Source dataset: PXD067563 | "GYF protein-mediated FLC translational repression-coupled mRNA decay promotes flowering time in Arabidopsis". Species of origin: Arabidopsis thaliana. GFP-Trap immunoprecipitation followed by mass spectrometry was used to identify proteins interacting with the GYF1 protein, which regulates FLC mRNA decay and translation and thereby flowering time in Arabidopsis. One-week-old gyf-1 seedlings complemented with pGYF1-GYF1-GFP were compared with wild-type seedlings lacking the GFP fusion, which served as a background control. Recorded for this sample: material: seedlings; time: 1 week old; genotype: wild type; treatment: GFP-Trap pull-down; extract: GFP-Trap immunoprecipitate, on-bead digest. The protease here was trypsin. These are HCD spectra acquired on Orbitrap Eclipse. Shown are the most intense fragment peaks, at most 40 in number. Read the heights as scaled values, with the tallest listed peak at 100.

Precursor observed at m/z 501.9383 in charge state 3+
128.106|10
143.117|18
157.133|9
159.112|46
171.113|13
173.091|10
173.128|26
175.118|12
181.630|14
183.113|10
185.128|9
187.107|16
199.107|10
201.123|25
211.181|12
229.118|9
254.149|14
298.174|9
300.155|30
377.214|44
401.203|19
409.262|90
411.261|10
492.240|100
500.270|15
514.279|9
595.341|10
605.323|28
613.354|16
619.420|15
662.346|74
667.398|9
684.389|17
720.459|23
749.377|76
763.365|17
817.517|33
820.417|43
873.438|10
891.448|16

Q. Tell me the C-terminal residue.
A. Arginine, i.e. R.

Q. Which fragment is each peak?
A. 492.240 -> y4+; 749.377 -> y7+; 662.346 -> y6+; 377.214 -> y3+; 820.417 -> y8+; 300.155 -> int ALD; 605.323 -> y5+; 173.128 -> a2+; 201.123 -> b2+; 401.203 -> int TALD; 143.117 -> int GI-CO; 684.389 -> b7+; 613.354 -> b6+; 891.448 -> y9+; 500.270 -> b5+; 254.149 -> b3-H2O+; 171.113 -> int GI; 175.118 -> y1+; 183.113 -> b2-H2O+; 873.438 -> y9-H2O+; 173.091 -> int TA; 595.341 -> b6-H2O+; 157.133 -> int AL-CO; 185.128 -> int AL; 229.118 -> int LD

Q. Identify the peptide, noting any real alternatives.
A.
1. VTALDLAASGIDTTR (prob. 99%)

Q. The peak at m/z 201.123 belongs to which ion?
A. m/z 201.123 is b2+: the first 2 residues (VT), charge 1+.

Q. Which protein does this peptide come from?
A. Methylesterase 2 (MES2, O80476), residues 37 to 51; the same sequence is also encoded elsewhere (other genes: 4).